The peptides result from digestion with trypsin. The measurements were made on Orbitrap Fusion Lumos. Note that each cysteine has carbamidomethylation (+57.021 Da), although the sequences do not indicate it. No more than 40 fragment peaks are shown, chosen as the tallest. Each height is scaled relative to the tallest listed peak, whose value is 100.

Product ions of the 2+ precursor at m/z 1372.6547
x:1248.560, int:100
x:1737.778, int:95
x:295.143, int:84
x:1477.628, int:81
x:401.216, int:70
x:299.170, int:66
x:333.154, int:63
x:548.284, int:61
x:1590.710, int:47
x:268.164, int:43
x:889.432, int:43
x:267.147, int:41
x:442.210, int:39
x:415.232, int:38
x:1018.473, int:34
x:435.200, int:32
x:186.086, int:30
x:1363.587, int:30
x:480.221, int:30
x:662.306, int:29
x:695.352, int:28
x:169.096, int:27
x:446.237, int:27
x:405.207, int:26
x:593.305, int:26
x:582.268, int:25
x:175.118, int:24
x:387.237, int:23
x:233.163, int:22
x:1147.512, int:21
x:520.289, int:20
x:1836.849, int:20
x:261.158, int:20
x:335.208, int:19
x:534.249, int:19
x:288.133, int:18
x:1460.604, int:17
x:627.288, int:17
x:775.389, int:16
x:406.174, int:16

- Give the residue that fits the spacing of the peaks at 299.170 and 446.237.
  It works out to 147.067, which fits phenylalanine (F) (residue mass 147.068).

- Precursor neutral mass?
  Result 2743.295 Da; calc: (m/z − 1.00728) × 2.

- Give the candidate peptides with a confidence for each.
  IGQFFFPAVFINDTEENIQETER
Assignment confidence: 99%
Next best: nothing close

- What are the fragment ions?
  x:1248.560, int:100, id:y10
x:1737.778, int:95, id:y14
x:295.143, int:84, id:internal FF
x:1477.628, int:81, id:y12
x:401.216, int:70, id:none
x:299.170, int:66, id:b3
x:333.154, int:63, id:internal GQF
x:548.284, int:61, id:none
x:1590.710, int:47, id:y13
x:268.164, int:43, id:internal PAV
x:889.432, int:43, id:y7
x:267.147, int:41, id:internal FF-CO
x:442.210, int:39, id:internal FFF
x:415.232, int:38, id:internal FPAV
x:1018.473, int:34, id:y8
x:435.200, int:32, id:none
x:186.086, int:30, id:internal GQ
x:1363.587, int:30, id:y11
x:480.221, int:30, id:internal GQFF
x:662.306, int:29, id:y5
x:695.352, int:28, id:none
x:169.096, int:27, id:internal PA
x:446.237, int:27, id:b4
x:405.207, int:26, id:y3
x:593.305, int:26, id:b5
x:582.268, int:25, id:none
x:175.118, int:24, id:y1
x:387.237, int:23, id:none
x:233.163, int:22, id:internal FI-CO
x:1147.512, int:21, id:y9
x:520.289, int:20, id:none
x:1836.849, int:20, id:y15
x:261.158, int:20, id:internal FI
x:335.208, int:19, id:none
x:534.249, int:19, id:y4
x:288.133, int:18, id:none
x:1460.604, int:17, id:y12-NH3
x:627.288, int:17, id:none
x:775.389, int:16, id:y6
x:406.174, int:16, id:none